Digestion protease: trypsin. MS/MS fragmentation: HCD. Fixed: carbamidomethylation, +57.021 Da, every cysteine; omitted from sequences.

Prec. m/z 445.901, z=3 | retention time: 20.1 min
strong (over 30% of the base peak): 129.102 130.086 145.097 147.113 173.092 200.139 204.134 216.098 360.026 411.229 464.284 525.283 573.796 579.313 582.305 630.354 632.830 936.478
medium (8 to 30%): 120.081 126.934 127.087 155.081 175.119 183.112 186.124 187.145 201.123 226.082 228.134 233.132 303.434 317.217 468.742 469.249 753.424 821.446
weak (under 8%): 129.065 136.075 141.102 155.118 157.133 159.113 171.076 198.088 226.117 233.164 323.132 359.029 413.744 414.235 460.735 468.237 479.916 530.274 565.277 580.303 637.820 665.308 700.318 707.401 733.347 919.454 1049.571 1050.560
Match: ATNLDNKDFLGK
Confidence: near certain
Not ruled out: n/a
Formula: C58H94N16O20 | Bond coverage: 11 of 11 | Measured neutral mass: 1334.681 Da | Order not shown by the fragments: none
Identified fragments: {"y1-H2O": 129.102, "a2": 145.097, "y2": 204.134, "int NL-CO": 200.139, "y8": 936.478, "b2": 173.092, "y10++": 582.305, "y1": 147.113, "y5": 579.313, "y9++": 525.283, "y11++": 632.830, "y1-NH3": 130.086, "y7++": 411.229, "y10-NH3++": 573.796, "y4": 464.284, "int TN": 216.098, "imm. F": 120.081, "y8++": 468.742, "int NL": 228.134, "y3": 317.217, "y2-H2O": 186.124, "y7": 821.446, "b2-H2O": 155.081, "y6": 707.401, "int TN-H2O": 198.088, "y3++": 159.113, "y8-NH3": 919.454}